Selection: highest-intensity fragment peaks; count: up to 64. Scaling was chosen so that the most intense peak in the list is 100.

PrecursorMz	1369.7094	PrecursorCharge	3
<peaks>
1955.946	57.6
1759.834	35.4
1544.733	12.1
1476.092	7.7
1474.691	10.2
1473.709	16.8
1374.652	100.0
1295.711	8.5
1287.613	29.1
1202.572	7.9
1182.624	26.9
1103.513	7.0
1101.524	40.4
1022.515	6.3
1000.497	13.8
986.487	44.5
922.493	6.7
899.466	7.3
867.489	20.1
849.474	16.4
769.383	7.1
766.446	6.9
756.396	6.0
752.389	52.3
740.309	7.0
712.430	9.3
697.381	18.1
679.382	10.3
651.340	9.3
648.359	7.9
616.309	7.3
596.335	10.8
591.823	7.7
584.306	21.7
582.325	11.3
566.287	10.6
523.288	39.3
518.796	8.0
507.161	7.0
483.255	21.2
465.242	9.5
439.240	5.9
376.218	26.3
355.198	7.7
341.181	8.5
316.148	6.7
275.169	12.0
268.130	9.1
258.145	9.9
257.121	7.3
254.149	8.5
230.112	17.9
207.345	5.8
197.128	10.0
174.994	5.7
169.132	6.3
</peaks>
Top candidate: TPSVAQIGISVELLDSLAQQTPVGSAAVSSVDSFTQFTQK, 90%
Modified residues: none | Molecular formula: C180H292N46O63 | Calculated monoisotopic mass: 4106.1059 Da | Precursor mass error: +0.1 ppm | Cleavages seen: 19 of 39 | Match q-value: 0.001 | Species: Cricetulus griseus | Observed mass: 4106.106 Da
Annotated peaks: internal-PV-CO (169.132); internal-PV (197.128); internal-QT (230.112); internal-PVG (254.149); internal-QQ (257.121); a3 (258.145); b3-H2O (268.130); y2 (275.169); internal-SVE (316.148); internal-PVGS (341.181); internal-PSVA (355.198); y3 (376.218); internal-PSVAQ (483.255); y4 (523.288); b6-H2O (566.287); b6 (584.306); internal-PSVAQI (596.335); y5 (651.340); b7-H2O (679.382); b7 (697.381); y6 (752.389); b9-H2O (849.474); b9 (867.489); y7 (899.466); y8 (986.487); y9 (1101.524); b12 (1182.624); y11 (1287.613); b13 (1295.711); y12 (1374.652); y13 (1473.709); y13 iso1 (1474.691); y14 (1544.733); y17 (1759.834); y19 (1955.946)

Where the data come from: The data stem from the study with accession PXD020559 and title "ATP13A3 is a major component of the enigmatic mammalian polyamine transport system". The origin of the sample is Cricetulus griseus. Conditions of this sample: strain: CHO cells; material: cells; extract: membrane fraction. The digest was prepared with trypsin. MS/MS acquired on Q Exactive HF. Where isotope peaks gave a fragment's charge, it was converted to its singly charged m/z.